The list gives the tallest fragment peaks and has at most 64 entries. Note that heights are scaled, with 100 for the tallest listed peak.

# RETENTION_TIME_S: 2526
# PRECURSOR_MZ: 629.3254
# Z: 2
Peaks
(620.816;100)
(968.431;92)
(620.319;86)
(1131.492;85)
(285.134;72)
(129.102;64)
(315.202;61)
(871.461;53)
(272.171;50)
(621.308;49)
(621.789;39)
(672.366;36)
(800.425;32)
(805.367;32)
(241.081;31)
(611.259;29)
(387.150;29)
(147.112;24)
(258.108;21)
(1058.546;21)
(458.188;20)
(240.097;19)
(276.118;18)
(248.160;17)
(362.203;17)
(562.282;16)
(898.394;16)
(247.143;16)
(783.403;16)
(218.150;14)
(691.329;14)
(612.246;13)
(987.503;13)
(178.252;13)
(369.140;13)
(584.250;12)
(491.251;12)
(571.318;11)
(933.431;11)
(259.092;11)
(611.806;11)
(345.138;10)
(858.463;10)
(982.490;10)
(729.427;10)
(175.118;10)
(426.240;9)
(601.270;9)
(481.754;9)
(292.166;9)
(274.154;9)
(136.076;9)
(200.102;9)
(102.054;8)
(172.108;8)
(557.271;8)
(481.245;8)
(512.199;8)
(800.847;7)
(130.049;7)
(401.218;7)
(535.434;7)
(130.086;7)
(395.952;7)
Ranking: {"QAAEEVTKEPR": "confident, 99%"}
Chemical formula: C52H88N16O20
Theoretical neutral mass: 1256.6361 Da
Precursor error: +0.1 ppm
Cleavages seen: 7 of 10
Measured neutral mass: 1256.636 Da
Order taken from the database: Q1-A2, V6-K8
Ion assignments: imm(E) (102.05); a2 (172.11); y1 (175.12); b2 (200.10); y2 (272.17); y3 (401.22); b5-NH3 (512.20); b6-NH3 (611.26); precursor-H2O^2 (620.32); precursor-NH3^2 (620.82); y6 (729.43); y7 (858.46); y8 (987.50); y9 (1058.55)
Looks chimeric with: KYYNEAENTK/2 at m/z 630.30, with y1 (147.11); y2 (248.16); b2 (292.17); y3 (362.20); y5 (562.28); y7 (805.37); b7 (898.39); y8 (968.43); y9 (1131.49)

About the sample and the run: Conditions of this sample: organism: Saccharomyces cerevisiae. Proteolysis was carried out with trypsin. Peptide fragmentation: HCD.